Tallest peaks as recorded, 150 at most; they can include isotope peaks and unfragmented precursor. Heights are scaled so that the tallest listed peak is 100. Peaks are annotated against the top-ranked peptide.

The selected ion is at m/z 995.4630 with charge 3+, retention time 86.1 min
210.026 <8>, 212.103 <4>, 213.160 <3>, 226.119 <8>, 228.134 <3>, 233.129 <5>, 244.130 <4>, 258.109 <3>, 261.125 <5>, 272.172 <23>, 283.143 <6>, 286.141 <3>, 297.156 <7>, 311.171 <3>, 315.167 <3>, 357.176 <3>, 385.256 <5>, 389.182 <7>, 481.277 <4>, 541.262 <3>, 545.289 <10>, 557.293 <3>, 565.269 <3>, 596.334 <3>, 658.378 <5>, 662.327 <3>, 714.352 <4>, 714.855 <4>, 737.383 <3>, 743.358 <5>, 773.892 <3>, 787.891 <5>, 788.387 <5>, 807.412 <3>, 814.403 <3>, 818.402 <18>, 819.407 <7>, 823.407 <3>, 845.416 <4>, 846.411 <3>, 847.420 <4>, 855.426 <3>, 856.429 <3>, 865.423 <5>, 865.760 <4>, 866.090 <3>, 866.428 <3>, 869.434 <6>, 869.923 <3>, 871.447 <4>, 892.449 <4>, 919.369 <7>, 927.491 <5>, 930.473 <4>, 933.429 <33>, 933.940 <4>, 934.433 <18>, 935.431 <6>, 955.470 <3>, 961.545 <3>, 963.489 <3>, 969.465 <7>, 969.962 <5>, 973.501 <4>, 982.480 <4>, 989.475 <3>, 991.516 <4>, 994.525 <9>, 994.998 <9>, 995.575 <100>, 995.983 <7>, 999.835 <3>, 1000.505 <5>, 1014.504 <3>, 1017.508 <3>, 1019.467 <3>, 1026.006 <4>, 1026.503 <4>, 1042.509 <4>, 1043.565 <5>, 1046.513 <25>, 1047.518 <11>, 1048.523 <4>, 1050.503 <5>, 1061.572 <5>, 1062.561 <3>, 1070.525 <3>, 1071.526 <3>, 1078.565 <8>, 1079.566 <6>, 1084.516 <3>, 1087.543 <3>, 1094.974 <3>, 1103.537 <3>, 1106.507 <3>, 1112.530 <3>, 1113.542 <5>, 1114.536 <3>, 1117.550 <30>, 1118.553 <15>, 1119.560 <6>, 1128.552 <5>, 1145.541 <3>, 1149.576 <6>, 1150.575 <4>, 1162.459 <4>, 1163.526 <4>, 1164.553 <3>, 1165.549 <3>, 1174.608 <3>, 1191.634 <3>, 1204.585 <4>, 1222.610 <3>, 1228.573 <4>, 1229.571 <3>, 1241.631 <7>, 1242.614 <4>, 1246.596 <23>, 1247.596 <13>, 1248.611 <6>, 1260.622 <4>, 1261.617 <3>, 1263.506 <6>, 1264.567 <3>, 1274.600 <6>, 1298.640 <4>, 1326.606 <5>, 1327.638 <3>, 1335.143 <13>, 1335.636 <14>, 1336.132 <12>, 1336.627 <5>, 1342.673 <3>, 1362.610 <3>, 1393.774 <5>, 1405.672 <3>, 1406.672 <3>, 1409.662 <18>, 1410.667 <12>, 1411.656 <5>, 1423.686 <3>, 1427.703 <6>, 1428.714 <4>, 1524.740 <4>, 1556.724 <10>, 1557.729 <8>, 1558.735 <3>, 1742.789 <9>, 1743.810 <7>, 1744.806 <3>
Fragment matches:
y2	272.172
y3	385.256
y4	545.289
y5	658.378
y6	818.402
y7	933.429
y8	1046.513
y9	1117.550
y10	1246.596
y11	1409.662
y12	1556.724
y14	1742.789
y22++	1335.143
b3	315.167
b5	541.262
b7	743.358
b8	871.447
b9	1000.505
b10	1128.552
b11	1241.631
b13	1427.703
b13++	714.352
b14++	787.891
b17++	969.465
b18++	1026.006
b20++	1163.526
y10-H2O	1228.573
y18-NH3++	1112.530
y22-NH3++	1326.606
b3-H2O	297.156
b9-H2O	982.480
prec-NH3+++	989.475
int DK	244.130
int EQ	258.109
int PETTK	557.293
b13++ iso1	714.855
b14++ iso1	788.387
y6 iso1	819.407
y7 iso1	934.433
y7 iso2	935.431
b17++ iso1	969.962
b18++ iso1	1026.503
y8 iso1	1047.518
y8 iso2	1048.523
y9 iso1	1118.553
y9 iso2	1119.560
y10-H2O iso1	1229.571
y10 iso1	1247.596
y22++ iso1	1335.636
y22++ iso2	1336.132
y22++ iso3	1336.627
y11 iso1	1410.667
b13 iso1	1428.714
y12 iso1	1557.729
y12 iso2	1558.735
Ranked matches:
- ADKPETTKEQLGEFYEALDC[Carbamidomethyl]LC[Carbamidomethyl]IPR picked at isotope +1	probable
Molecular formula: C129H203N33O44S2
Calculated mass: 2982.4103 Da
Share of listed intensity explained: 50%
Cleavages seen: 18 of 24
Taxon: Homo sapiens
Precursor neutral mass: 2983.367 Da (M+1 peak)
Order taken from the database: A1-K3, P4-E5, G12-E13, P24-R25

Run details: The specimen is from Homo sapiens. Sample conditions: material: lung tissue; clinical group: adjacent non-malignant lung tissue; method: nanoLC-MS/MS, Q Exactive Plus, data-dependent, label-free. Fragmentation: HCD.